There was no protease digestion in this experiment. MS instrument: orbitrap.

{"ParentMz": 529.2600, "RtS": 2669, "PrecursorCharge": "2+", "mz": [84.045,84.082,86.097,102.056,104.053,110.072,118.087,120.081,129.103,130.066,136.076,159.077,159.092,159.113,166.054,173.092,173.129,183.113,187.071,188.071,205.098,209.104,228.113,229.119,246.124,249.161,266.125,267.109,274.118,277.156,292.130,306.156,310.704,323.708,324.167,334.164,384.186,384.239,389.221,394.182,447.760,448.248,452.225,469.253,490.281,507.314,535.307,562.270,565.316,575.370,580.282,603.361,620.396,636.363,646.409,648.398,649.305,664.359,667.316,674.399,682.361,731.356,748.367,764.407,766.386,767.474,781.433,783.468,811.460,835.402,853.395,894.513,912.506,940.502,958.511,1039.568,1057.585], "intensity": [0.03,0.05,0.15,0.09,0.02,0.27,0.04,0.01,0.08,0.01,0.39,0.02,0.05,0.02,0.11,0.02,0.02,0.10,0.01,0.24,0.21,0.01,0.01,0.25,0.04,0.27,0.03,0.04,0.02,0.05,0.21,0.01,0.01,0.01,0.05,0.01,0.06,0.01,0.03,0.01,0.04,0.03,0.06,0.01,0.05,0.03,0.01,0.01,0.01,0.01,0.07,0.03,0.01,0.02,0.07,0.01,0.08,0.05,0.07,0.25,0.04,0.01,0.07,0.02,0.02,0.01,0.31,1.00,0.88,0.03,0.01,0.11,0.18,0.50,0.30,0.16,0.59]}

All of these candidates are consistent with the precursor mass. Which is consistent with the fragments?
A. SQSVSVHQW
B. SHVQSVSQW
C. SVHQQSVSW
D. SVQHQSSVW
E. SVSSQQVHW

Choice C (SVHQQSVSW).

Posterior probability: 99%
Fragment annotation:
110.072,H immonium
205.098,y1
292.130,y2
649.305,b6-H2O
748.367,b7-H2O
580.282,b5
667.316,b6
452.225,b4
159.092,W immonium
324.167,b3
835.402,b8-H2O
84.045,Q-NH3 immonium
159.113,a2
274.118,y2-H2O
766.386,b7
306.156,b3-H2O
562.270,b5-H2O
334.164,b6²⁺
853.395,y7-H2O
Likely also present: YLGRLAHEV, charge 2, m/z 529.29; its peaks: y1 118.087, b2 277.156, y3 384.186, b4 490.281, b5 603.361, b6 674.399, y7 781.433, b7 811.460, y8 894.513, b8 940.502